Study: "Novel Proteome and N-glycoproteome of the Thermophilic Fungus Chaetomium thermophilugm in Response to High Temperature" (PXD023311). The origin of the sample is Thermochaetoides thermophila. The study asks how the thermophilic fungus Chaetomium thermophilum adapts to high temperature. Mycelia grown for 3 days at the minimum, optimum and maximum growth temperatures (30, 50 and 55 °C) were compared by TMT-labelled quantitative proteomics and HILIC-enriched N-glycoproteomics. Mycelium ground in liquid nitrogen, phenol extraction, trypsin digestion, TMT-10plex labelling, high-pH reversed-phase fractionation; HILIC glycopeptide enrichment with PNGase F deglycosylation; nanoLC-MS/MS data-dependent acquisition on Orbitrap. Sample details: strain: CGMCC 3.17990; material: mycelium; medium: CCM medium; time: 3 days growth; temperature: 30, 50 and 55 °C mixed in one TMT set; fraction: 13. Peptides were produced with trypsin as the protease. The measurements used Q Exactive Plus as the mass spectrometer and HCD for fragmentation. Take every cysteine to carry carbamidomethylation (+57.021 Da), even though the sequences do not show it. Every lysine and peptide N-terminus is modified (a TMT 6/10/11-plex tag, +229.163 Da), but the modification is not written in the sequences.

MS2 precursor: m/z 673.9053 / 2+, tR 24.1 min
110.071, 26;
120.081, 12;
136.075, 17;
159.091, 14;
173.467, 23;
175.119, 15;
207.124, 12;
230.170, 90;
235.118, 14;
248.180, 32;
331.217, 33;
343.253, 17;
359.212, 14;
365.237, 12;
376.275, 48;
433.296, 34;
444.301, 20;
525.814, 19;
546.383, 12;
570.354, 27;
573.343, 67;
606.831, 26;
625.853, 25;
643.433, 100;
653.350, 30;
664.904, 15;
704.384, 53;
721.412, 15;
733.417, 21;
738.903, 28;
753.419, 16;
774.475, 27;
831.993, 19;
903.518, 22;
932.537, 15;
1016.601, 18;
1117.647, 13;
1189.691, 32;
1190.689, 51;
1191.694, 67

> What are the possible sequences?
TIEMPGLK
Confidence: 0.99

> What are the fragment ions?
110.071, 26 unknown;
120.081, 12 unknown;
136.075, 17 unknown;
159.091, 14 unknown;
173.467, 23 unknown;
175.119, 15 unknown;
207.124, 12 unknown;
230.170, 90 intact tag;
235.118, 14 unknown;
248.180, 32 unknown;
331.217, 33 b1;
343.253, 17 unknown;
359.212, 14 unknown;
365.237, 12 unknown;
376.275, 48 y1;
433.296, 34 unknown;
444.301, 20 b2;
525.814, 19 unknown;
546.383, 12 y3;
570.354, 27 unknown;
573.343, 67 b3;
606.831, 26 unknown;
625.853, 25 unknown;
643.433, 100 y4;
653.350, 30 unknown;
664.904, 15 precursor-18^2;
704.384, 53 b4;
721.412, 15 unknown;
733.417, 21 unknown;
738.903, 28 unknown;
753.419, 16 unknown;
774.475, 27 y5;
831.993, 19 unknown;
903.518, 22 y6;
932.537, 15 unknown;
1016.601, 18 y7;
1117.647, 13 unknown;
1189.691, 32 unknown;
1190.689, 51 unknown;
1191.694, 67 unknown

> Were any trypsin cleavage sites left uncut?
There are none.

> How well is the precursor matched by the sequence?
The mass error is -6.3 ppm, as the calculated m/z is 673.9095.

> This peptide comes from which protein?
Uncharacterized protein (CTHT_0003710, G0RZP6, Chaetomium thermophilum), residues 189 to 196.